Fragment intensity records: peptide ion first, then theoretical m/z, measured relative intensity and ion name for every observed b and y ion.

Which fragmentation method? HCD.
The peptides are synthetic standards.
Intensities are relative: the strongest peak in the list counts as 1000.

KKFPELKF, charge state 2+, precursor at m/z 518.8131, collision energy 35
166.0863 | 611 y1
257.1972 | 500 b2
294.1812 | 1000 y2
372.2262 | 56 b6++
404.2656 | 611 b3
407.2653 | 444 y3
436.2737 | 333 b7++
454.7657 | 56 y7++
536.3079 | 111 y4
630.3610 | 278 b5
633.3607 | 1000 y5
743.4450 | 778 b6
780.4291 | 778 y6
871.5400 | 111 b7
908.5240 | 389 y7

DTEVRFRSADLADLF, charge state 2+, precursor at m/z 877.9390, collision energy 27
166.0863 | 30 y1
279.1703 | 10 y2
531.7700 | 30 b9++
578.3184 | 10 y5
589.2834 | 470 b10++
601.2940 | 20 b5
645.8255 | 20 b11++
681.3441 | 80 b12++
705.3804 | 200 y12++
738.8575 | 1000 b13++
769.9017 | 20 y13++
795.3995 | 90 b14++
820.4255 | 450 y14++
904.4636 | 20 b7
1154.5841 | 10 y10
1177.5596 | 10 b10

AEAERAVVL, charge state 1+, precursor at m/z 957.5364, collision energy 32
201.0870 | 137 b2
272.1241 | 147 b3
401.1667 | 95 b4
557.2678 | 400 b5
557.3770 | 442 y5
628.3049 | 147 b6
727.3734 | 221 b7
757.4567 | 1000 y7
826.4418 | 484 b8

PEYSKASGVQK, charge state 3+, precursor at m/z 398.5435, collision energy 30
147.1128 | 470 y1
216.1343 | 310 y4++
227.1026 | 1000 b2
275.1714 | 250 y2
338.6687 | 110 b6++
359.2163 | 250 y7++
390.1660 | 330 b3
402.7323 | 280 y8++
410.6954 | 90 b8++
431.2613 | 370 y4
477.1980 | 170 b4
484.2640 | 350 y9++
518.2933 | 810 y5
548.7853 | 240 y10++
589.3304 | 670 y6
605.2930 | 160 b5
717.4254 | 140 y7
804.4574 | 220 y8